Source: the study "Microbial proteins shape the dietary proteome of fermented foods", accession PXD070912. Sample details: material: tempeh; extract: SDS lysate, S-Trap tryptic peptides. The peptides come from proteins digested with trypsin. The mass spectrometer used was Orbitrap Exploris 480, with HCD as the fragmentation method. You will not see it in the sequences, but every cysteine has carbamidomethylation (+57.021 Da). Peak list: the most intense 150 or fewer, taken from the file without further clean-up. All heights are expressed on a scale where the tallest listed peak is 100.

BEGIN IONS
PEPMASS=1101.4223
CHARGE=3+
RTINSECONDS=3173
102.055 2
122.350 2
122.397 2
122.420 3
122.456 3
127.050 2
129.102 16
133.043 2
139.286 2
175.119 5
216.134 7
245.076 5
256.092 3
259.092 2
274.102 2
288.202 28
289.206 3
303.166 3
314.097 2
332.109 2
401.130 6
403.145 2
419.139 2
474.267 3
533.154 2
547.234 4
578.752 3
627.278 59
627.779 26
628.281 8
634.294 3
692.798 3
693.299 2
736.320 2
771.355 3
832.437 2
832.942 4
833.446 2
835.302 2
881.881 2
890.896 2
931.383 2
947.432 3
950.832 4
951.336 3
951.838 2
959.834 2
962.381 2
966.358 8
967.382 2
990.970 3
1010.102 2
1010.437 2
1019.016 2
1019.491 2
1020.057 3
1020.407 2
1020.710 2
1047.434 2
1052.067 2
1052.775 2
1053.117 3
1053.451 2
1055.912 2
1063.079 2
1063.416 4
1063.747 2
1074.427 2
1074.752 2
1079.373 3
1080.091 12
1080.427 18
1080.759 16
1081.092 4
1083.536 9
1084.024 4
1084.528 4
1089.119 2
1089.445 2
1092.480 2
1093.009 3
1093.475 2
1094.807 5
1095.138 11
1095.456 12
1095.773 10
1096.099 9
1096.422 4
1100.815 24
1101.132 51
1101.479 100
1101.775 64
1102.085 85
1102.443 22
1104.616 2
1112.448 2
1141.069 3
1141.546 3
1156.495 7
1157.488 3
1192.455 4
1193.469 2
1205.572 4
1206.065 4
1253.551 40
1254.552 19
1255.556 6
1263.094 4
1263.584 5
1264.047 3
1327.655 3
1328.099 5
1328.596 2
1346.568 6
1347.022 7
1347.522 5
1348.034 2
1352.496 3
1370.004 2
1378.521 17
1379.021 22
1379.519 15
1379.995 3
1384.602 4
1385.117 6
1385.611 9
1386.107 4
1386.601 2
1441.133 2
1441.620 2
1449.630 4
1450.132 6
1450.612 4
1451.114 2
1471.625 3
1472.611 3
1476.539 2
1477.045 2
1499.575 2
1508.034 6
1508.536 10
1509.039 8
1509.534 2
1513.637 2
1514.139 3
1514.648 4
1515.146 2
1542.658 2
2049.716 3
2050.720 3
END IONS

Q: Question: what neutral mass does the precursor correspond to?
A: It is 3301.245 Da, since (m/z − 1.00728) × 3 gives that value.

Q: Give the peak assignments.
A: 175.119: y1 +R, 288.202: y2 +I, 474.267: y4 +AD, 634.294: y5 +C, 771.355: y6 +H, 931.383: y7 +C, 1156.495: y9 +PQ, 578.752: y9²⁺, 1253.551: y10 +P, 627.278: y10²⁺, 1384.602: y11 +M, 692.798: y11²⁺, 1471.625: y12 +S, 736.320: y12²⁺, 1542.658: y13 +A, 1055.912: y17²⁺, 1112.448: y18²⁺ +L, 1378.521: y22²⁺, 1063.079: y26³⁺, 245.076: b2 +DE, 332.109: b3 +S, 419.139: b4 +S, 547.234: b5 +K, 1079.373: b9, 1192.455: b10 +L, 1352.496: b11 +C, 959.834: b16²⁺, 2049.716: b17 +M, 1508.034: b25²⁺, 967.382: y16-NH3²⁺, 1370.004: y22-NH3²⁺, 314.097: b3-H2O, 401.130: b4-H2O, 950.832: b16-H2O²⁺, 1080.091: precursor-CH4SO³⁺, 216.134: int. SK, 303.166: int. SSK, 102.055: imm. E, 133.043: imm. C(cam), 289.206: y2+i, 627.779: y10²⁺+i, 628.281: y10²⁺+2i, 693.299: y11²⁺+i, 951.336: b16-H2O²⁺+i, 951.838: b16-H2O²⁺+2i, 1063.416: y26³⁺+i, 1063.747: y26³⁺+2i, 1080.427: precursor-CH4SO³⁺+i, 1080.759: precursor-CH4SO³⁺+2i, 1081.092: precursor-CH4SO³⁺+3i, 1254.552: y10+i, 1255.556: y10+2i, 1379.021: y22²⁺+i, 1379.519: y22²⁺+2i, 1508.536: b25²⁺+i, 1509.039: b25²⁺+2i, 1509.534: b25²⁺+3i, 2050.720: b17+i

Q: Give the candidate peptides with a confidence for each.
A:
  DESSKPCCDLCM(ox)CTASMPPQCHCADIR	secure